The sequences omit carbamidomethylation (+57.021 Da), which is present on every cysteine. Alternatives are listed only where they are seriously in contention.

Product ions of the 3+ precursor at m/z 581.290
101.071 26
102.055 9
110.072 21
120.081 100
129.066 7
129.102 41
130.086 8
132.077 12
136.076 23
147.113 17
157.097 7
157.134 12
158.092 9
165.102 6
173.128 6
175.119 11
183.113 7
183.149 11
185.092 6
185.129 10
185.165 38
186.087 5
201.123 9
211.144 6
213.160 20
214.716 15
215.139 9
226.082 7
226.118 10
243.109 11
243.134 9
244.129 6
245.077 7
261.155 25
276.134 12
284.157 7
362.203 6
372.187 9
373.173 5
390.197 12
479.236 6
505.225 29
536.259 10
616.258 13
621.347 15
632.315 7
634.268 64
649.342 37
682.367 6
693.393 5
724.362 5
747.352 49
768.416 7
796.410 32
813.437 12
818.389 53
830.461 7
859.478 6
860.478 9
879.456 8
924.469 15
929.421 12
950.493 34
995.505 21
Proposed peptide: NQVHGLFQALEDENK - 99%
Calculated monoisotopic mass: 1740.8431 Da
Share of listed intensity explained: 70%
Cleavages seen: 12 of 14
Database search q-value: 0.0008
Neutral mass: 1740.848 Da
Peak labels: 101.071 is immonium Q | 102.055 is immonium E | 110.072 is immonium H | 120.081 is immonium F | 129.102 is y1-H2O+ | 130.086 is y1-NH3+ | 147.113 is y1+ | 157.134 is AL-CO internal | 185.129 is AL internal | 215.139 is LE-CO internal | 226.082 is b2-NH3+ | 243.109 is b2+ | 243.134 is LE internal | 244.129 is y2-NH3+ | 245.077 is ED internal | 261.155 is y2+ | 276.134 is FQ internal | 372.187 is y3-H2O+ | 373.173 is y3-NH3+ | 390.197 is y3+ | 479.236 is b4+ | 505.225 is y4+ | 536.259 is b5+ | 616.258 is y5-H2O+ | 621.347 is a6+ | 632.315 is y11++ | 634.268 is y5+ | 649.342 is b6+ | 747.352 is y6+ | 768.416 is a7+ | 796.410 is b7+ | 818.389 is y7+ | 924.469 is b8+ | 929.421 is y8-NH3+ | 995.505 is b9+

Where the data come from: The sample was prepared from Nicotiana benthamiana. Proteins were subjected to digestion with trypsin. Fragment peaks have been charge-reduced to 1+ wherever their charge could be determined.